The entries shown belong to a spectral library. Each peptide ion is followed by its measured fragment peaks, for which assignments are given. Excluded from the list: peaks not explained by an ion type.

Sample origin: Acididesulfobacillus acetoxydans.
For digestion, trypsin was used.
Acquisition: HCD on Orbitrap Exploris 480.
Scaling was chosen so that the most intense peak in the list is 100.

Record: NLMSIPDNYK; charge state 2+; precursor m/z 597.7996
1) 104.054 | 19 (immonium M)
2) 129.103 | 55 (y1-H2O)
3) 136.077 | 19 (immonium Y)
4) 147.114 | 9 (y1)
5) 200.140 | 100 (a2)
6) 228.136 | 31 (b2)
7) 359.176 | 10 (b3)
8) 424.225 | 10 (y3)
9) 619.278 | 8 (y5-NH3)
10) 636.302 | 70 (y5)
11) 749.376 | 8 (y6)
12) 836.423 | 14 (y7)
13) 967.456 | 11 (y8)
Posterior probability: 99%

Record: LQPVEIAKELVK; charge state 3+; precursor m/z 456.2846
1) 101.072 | 12 (immonium Q)
2) 102.056 | 10 (immonium E)
3) 129.103 | 36 (y1-H2O)
4) 130.088 | 10 (y1-NH3)
5) 147.114 | 23 (y1)
6) 169.134 | 65 (int(PV-CO))
7) 197.128 | 34 (int(PV))
8) 225.125 | 21 (b2-NH3)
9) 242.151 | 37 (b2)
10) 326.174 | 27 (int(PVE))
11) 514.824 | 15 (y9++)
12) 563.349 | 100 (y10++)
13) 616.411 | 10 (y5)
14) 618.368 | 10 (y11-H2O++)
15) 618.860 | 11 (y11-NH3++)
16) 687.442 | 29 (y6)
17) 800.520 | 25 (y7)
18) 929.571 | 58 (y8)
19) 1028.644 | 9 (y9)
Posterior probability: 99%